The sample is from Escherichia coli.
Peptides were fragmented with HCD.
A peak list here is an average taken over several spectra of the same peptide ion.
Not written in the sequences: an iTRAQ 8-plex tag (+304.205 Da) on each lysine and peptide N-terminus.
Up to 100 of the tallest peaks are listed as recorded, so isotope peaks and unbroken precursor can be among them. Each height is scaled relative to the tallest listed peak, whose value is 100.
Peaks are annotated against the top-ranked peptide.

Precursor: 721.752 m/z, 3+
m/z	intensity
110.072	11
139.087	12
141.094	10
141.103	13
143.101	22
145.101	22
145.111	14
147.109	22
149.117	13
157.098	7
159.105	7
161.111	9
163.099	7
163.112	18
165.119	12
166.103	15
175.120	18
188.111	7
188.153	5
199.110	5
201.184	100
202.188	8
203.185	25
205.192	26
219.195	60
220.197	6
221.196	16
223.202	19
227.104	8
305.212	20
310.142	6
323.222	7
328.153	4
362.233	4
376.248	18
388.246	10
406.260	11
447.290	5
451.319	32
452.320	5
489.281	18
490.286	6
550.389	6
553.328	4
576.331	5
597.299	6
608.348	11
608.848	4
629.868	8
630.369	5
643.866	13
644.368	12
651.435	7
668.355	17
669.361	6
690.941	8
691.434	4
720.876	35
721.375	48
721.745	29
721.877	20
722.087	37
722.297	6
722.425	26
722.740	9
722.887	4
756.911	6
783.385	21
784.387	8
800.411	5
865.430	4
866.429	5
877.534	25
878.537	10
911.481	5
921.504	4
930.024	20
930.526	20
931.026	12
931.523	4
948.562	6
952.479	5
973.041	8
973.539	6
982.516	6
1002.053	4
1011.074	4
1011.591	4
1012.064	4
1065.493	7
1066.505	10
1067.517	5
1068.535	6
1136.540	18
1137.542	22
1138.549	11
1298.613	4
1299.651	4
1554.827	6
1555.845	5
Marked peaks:
  451.319 y1
  550.389 y2
  651.435 y3
  877.534 y5
  948.562 y6
  690.941 y7²⁺
  406.260 b1
  553.328 b2
  668.355 b3
  783.385 b4
  608.348 b5²⁺
  643.866 b6²⁺
  756.911 b8²⁺
  721.745 p³⁺
  305.212 tag ion
  452.320 y1+i
  608.848 b5²⁺+i
  644.368 b6²⁺+i
  669.361 b3+i
  691.434 y7²⁺+i
  722.087 p³⁺+i
  722.425 p³⁺+2i
  784.387 b4+i
  878.537 y5+i
Rank 1: TFDDKAPETVK (99%)
Calculated monoisotopic mass: 2162.2351 Da | From protein: Peptidyl-prolyl cis-trans isomerase B (ppiB, P23869) | Protein's organism: Escherichia coli | Residues the ladder does not order: P7-E8